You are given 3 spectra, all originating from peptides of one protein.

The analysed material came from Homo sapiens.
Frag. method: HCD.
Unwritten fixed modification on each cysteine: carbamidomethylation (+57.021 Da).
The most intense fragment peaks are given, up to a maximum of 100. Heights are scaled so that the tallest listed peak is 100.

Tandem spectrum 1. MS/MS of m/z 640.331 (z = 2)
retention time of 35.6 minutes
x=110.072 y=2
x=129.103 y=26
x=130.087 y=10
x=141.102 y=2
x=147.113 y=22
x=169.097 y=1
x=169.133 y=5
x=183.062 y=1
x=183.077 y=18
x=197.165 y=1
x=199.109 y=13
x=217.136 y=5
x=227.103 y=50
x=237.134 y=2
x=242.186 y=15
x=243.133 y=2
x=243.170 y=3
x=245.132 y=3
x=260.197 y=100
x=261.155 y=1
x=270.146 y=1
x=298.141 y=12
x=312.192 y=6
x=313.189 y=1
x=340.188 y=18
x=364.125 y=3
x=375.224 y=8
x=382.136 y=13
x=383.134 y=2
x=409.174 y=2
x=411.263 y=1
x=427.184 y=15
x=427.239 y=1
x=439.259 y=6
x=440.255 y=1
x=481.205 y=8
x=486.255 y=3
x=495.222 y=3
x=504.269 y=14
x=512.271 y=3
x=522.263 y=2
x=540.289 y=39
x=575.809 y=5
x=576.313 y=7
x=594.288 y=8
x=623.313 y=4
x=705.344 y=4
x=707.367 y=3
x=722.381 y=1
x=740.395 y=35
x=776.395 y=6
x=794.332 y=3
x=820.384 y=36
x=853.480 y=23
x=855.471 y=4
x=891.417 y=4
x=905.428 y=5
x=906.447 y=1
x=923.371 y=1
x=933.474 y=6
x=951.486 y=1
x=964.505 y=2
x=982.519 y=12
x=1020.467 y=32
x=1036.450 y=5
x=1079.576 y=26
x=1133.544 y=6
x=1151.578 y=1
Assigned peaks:
y2+: 260.197
internal PE: 227.103
y9++: 540.289
y6+: 740.395
b9+: 1020.467
y9+: 1079.576
y1-H2O+: 129.103
y7+: 853.480
y1+: 147.113
internal PEI: 340.188
b2-H2O+: 183.077
b4+: 427.184
y2-H2O+: 242.186
y4+: 504.269
internal PE-CO: 199.109
internal HED: 382.136
y8+: 982.519
b3+: 298.141
y1-NH3+: 130.087
y3+: 375.224
internal VHED: 481.205
internal PEIVH: 576.313
b10+: 1133.544
b7+: 776.395
internal PEIV: 439.259
b8+: 905.428
y10++: 575.809
y5-H2O+: 623.313
internal HED-H2O: 364.125
internal HEDL: 495.222
y4-H2O+: 486.255
y2-NH3+: 243.170
internal AP-CO: 141.102
imm H: 110.072
y8-H2O+: 964.505
internal EI: 243.133
b4-H2O+: 409.174
b5-H2O+: 522.263
internal VH: 237.134
a3+: 270.146
internal AP: 169.097
y6-H2O+: 722.381
y7++: 427.239
Sequence: [Acetyl]-SAPEIVHEDLK
Assignment confidence: near certain

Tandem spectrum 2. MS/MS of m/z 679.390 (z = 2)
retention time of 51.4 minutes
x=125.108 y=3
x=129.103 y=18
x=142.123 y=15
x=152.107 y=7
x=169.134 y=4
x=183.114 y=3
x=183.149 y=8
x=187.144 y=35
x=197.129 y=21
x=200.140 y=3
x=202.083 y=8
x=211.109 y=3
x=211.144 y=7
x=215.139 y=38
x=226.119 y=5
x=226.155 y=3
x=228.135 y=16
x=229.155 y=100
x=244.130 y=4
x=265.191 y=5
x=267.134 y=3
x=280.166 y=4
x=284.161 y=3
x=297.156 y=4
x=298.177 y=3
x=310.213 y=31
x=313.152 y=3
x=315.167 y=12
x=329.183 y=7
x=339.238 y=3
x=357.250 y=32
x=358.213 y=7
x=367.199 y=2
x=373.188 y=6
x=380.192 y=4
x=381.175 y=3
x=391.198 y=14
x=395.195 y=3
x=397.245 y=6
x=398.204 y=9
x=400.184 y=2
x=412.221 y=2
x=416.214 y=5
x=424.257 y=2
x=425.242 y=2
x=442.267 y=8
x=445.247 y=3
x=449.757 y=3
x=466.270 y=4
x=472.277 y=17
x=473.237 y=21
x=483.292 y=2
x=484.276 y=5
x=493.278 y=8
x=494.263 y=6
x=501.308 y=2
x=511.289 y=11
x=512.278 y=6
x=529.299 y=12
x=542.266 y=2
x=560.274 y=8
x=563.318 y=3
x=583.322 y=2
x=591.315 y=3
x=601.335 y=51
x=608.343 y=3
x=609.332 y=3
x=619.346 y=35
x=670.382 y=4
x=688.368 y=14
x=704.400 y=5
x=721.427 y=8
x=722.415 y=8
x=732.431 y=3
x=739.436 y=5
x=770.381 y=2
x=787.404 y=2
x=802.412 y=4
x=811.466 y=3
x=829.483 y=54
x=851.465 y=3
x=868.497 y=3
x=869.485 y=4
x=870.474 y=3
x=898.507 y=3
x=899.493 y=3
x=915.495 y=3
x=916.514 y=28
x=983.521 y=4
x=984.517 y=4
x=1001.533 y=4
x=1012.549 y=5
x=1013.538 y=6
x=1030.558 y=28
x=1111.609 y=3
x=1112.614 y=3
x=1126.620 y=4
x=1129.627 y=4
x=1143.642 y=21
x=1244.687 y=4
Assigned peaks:
y2+: 229.155
y7+: 829.483
y5-H2O+: 601.335
b2+: 215.139
y5+: 619.346
a2+: 187.144
y3+: 357.250
b3-H2O+: 310.213
y9+: 1030.558
y8+: 916.514
y10+: 1143.642
b2-H2O+: 197.129
internal PIFD: 473.237
y4+: 472.277
internal LN: 228.135
internal FDK: 391.198
b5+: 529.299
internal LNS: 315.167
b5-H2O+: 511.289
b4+: 442.267
b7-H2O+: 721.427
internal NS: 202.083
b7-NH3+: 722.415
y2-H2O+: 211.144
internal TLN: 329.183
internal PIF: 358.213
b5-NH3+: 512.278
y9-NH3+: 1013.538
internal TLNS: 416.214
b7+: 739.436
y9-H2O+: 1012.549
b8-NH3+: 869.485
internal DK: 244.130
b9+: 1001.533
precursor-H2O++: 670.382
y11+: 1244.687
b10+: 1129.627
internal SPI-H2O: 280.166
b9-H2O+ isotope: 984.517
y10-NH3+: 1126.620
b9-H2O+: 983.521
internal LNS-H2O: 297.156
b8-H2O+: 868.497
internal KP: 226.155
y3-H2O+: 339.238
y8-H2O+: 898.507
y6+: 732.431
internal SPIF: 445.247
b10-H2O+ isotope: 1112.614
b6-H2O+: 608.343
internal SPI: 298.177
y8-H2O++: 449.757
internal LN-CO: 200.140
y7-H2O+: 811.466
y8-NH3+: 899.493
b10-H2O+: 1111.609
y10-H2O++: 563.318
a5+: 501.308
internal LNSP: 412.221
b4-H2O+: 424.257
b4-NH3+: 425.242
Sequence: LTLNSPIFDKPL
Assignment confidence: near certain

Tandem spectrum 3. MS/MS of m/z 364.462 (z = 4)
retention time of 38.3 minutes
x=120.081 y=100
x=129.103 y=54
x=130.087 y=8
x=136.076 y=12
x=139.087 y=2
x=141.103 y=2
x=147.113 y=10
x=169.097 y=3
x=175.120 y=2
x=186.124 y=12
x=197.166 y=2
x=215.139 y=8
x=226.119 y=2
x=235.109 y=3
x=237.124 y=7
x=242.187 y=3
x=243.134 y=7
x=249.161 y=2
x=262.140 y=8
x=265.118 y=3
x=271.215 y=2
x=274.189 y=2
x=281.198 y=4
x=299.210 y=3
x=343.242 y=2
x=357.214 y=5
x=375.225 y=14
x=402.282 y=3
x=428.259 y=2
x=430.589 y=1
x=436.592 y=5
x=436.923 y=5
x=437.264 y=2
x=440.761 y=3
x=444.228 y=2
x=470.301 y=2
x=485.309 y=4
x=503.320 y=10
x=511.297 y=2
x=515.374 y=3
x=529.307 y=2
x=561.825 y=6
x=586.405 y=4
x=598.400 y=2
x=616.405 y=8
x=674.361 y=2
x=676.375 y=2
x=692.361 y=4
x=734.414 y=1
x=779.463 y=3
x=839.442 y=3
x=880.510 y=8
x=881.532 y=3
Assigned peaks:
imm F: 120.081
y1-H2O+: 129.103
y3+: 375.225
imm Y: 136.076
internal GK: 186.124
y1+: 147.113
y4+: 503.320
y5+: 616.405
y2+: 262.140
y1-NH3+: 130.087
y7+: 880.510
internal LE-CO: 215.139
internal TY-CO: 237.124
internal LE: 243.134
y9++: 561.825
y11+++ isotope: 436.923
y11+++: 436.592
y3-H2O+: 357.214
y4-H2O+: 485.309
internal KL: 242.187
internal TY: 265.118
y7++: 440.761
y6+: 779.463
internal GKL: 299.210
internal IKLD: 470.301
y5-H2O+: 598.400
Sequence: FGKLETYIKLDK
Assignment confidence: near certain

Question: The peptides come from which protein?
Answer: Cyclin-dependent kinase 16 (CDK16, Q00536).

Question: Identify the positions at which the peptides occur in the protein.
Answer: SAPEIVHEDLK (65-75), LTLNSPIFDKPL (134-145), FGKLETYIKLDK (159-170).

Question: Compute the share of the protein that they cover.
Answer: 7%, that is 35 of 496 residues.